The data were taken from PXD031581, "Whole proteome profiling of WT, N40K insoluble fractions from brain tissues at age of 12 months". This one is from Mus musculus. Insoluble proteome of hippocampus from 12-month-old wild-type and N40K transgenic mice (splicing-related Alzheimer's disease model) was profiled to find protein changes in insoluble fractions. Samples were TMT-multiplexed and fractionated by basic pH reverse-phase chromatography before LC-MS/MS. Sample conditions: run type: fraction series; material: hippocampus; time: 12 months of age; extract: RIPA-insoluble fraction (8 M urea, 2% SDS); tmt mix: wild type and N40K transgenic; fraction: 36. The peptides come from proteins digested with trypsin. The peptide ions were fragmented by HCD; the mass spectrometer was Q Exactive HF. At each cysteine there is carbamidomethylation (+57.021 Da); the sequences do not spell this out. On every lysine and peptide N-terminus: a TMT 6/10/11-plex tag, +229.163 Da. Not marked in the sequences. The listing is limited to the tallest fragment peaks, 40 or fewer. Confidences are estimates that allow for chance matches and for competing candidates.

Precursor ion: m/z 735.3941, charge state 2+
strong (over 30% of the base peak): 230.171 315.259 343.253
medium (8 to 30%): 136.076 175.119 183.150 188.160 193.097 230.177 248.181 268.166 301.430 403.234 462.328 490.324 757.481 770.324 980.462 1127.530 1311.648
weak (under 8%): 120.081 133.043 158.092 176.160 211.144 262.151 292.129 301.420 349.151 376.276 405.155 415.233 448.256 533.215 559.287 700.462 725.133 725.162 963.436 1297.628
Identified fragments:
- 175.119: y1
- 262.151: y2
- 770.324: y6
- 980.462: y8
- 1127.530: y9
- 343.253: b1
- 490.324: b2
- 700.462: b4
- 757.481: b5
- 158.092: y1-NH3
- 405.155: y3-NH3
- 533.215: y4-NH3
- 963.436: y8-NH3
- 315.259: a1
- 462.328: a2
- 183.150: internal PI-CO
- 211.144: internal PI
- 268.166: internal PIG
- 292.129: internal YQ
- 349.151: internal GYQ
- 415.233: internal FPIG
- 559.287: internal PIGYQ
- 120.081: imm. F
- 133.043: imm. C(cam)
- 136.076: imm. Y
- 230.171: intact tag
Call: LFPIGYQCSR, very strong, 99%
Mods: only the fixed ones; Chemical formula: C64[13C]4H105N16[15N]O17S; Theoretical neutral mass: 1468.7700 Da; Share of listed intensity explained: 76%; Bond coverage: 6 of 9; Stretches of unproven order: P3-I4, Y6-C8